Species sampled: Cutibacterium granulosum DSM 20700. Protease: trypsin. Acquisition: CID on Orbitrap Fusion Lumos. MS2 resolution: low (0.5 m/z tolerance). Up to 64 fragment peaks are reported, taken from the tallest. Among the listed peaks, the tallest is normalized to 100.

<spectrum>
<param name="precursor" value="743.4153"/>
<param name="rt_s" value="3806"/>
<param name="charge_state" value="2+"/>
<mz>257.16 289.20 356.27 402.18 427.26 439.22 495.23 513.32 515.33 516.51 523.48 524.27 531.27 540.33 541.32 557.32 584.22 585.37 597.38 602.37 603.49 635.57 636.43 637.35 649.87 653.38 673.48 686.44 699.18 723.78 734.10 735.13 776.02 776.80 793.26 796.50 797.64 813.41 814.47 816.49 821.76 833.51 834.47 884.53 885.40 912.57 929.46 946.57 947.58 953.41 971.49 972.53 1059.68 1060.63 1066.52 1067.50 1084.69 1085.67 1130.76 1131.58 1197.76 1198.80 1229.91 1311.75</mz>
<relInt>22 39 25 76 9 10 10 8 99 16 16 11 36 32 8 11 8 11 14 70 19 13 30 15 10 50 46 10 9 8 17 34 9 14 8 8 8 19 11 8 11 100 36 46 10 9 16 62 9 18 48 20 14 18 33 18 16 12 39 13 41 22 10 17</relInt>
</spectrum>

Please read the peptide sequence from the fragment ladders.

The precursor, m/z 743.4153 with charge state 2+, has neutral mass 1484.816 Da.

We read the y series from the C-terminus, starting from water plus a proton (19.018):
y2 289.20: +270.18 = possibly N + R (order not shown)
y3 402.18: +112.98 = L/I
y4 515.33: +113.15 = L/I
y5 602.37: +87.04 = S
y6 673.48: +71.11 = A
y7 833.51: +160.03 = C(+57.02)
y8 946.57: +113.06 = L/I
y9 1059.68: +113.11 = L/I
y10 1130.76: +71.08 = A
Step from the final y ion to the whole peptide (MH+): 355.06 = a gap, not read here

b series, N-terminal end first, starting from the mass of a proton (1.007):
b(n) 257.16: +256.15 = a mass that would fit K/Q + K/Q
b(n) 356.27: +99.11 = V
b(n) 427.26: +70.99 = A
b(n) 540.33: +113.07 = L/I
b(n) 653.38: +113.05 = L/I
b(n) 813.41: +160.03 = C(+57.02)
b(n) 884.53: +71.12 = A
b(n) 971.49: +86.96 = S
b(n) 1084.69: +113.20 = L/I
b(n) 1197.76: +113.07 = L/I
b(n) 1311.75: +113.99 = N
Step from the last b ion to MH+ less water: 156.06 = R

The steps fix [gap 256.15]VALLC(+57.02)ASLLNR, where a mass stands for residues that they leave open. Any L could be I.

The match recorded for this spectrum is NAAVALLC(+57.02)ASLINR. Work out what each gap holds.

NAA accounts for the 256.15 gap (calc. 256.117).
Total: 1484.813 Da calculated, 1484.816 Da from the precursor.

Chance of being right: 99%
Peak identities:
257.16: b3
289.20: y2
356.27: b4
402.18: y3
427.26: b5
515.33: y4
516.51: y4+i
540.33: b6
541.32: b6+i
585.37: y5-NH3
602.37: y5
603.49: y5+i
636.43: b7-NH3
637.35: b7-NH3+i
653.38: b7
673.48: y6
686.44: y13^2
796.50: b8-NH3
813.41: b8
814.47: b8+i
816.49: y7-NH3
833.51: y7
834.47: y7+i
884.53: b9
885.40: b9+i
946.57: y8
947.58: y8+i
971.49: b10
972.53: b10+i
1059.68: y9
1084.69: b11
1085.67: b11+i
1130.76: y10
1131.58: y10+i
1197.76: b12
1198.80: b12+i
1311.75: b13